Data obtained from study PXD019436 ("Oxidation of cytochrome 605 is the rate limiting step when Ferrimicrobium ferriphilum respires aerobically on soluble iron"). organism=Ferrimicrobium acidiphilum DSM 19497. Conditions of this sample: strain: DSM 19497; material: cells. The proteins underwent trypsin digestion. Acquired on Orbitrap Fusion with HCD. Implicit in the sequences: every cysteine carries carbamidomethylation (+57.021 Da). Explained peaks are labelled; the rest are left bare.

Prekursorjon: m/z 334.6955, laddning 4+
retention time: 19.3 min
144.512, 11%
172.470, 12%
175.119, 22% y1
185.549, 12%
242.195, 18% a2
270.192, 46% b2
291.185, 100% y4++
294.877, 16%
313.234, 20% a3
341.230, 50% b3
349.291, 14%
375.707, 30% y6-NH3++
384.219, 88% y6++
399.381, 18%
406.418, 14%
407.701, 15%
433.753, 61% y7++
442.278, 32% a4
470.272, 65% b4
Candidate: RLAEVADHLRR
Assignment confidence: 99%
Other contenders: -
Modified residues: none
Chemical formula: C56H98N22O16
Mass error: -0.2 ppm
Intensity explained: 82%
Backbone bonds with an ion: 6 of 10
From protein: Helicase IV (helD, A0A0D8FYP0)
Protein positions: 579-589
Precursor neutral mass: 1334.753 Da
Stretches of unproven order: R1-L2, A6-D7, H8-R10